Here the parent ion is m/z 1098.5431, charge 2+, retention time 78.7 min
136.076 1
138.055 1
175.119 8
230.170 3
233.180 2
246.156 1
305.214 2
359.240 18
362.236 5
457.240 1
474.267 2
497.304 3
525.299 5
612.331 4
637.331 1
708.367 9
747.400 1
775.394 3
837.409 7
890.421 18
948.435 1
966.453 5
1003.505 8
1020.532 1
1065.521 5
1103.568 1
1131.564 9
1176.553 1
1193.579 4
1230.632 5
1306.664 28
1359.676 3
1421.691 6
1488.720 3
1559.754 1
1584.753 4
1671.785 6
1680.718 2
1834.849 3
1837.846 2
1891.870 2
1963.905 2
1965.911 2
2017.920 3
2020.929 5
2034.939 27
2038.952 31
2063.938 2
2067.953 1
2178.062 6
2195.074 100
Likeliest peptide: [TMTpro]-GYSYDLQVEEAYDLAR
P(correct): 99%
Organism: Rattus norvegicus
Order taken from the database: none
Marked peaks: 136.08 -> imm Y, 175.12 -> y1, 246.16 -> y2, 305.21 -> tag ion, 359.24 -> y3, 362.24 -> b1, 457.24 -> y4-NH3, 474.27 -> y4, 497.30 -> a2, 525.30 -> b2, 612.33 -> b3, 637.33 -> y5, 708.37 -> y6, 747.40 -> a4, 775.39 -> b4, 837.41 -> y7, 890.42 -> b5, 948.44 -> y8-H2O, 966.45 -> y8, 1003.51 -> b6, 1065.52 -> y9, 1103.57 -> a7, 1131.56 -> b7, 1176.55 -> y10-NH3, 1193.58 -> y10, 1230.63 -> b8, 1306.66 -> y11, 1359.68 -> b9, 1421.69 -> y12, 1488.72 -> b10, 1559.75 -> b11, 1584.75 -> y13, 1671.79 -> y14, 1834.85 -> y15, 1837.85 -> b13

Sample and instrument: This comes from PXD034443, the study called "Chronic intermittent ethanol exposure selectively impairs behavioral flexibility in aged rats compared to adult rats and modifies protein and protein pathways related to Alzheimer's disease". The biological material was derived from Rattus norvegicus. Proteins were subjected to digestion with trypsin. Instrument | Q Exactive HF.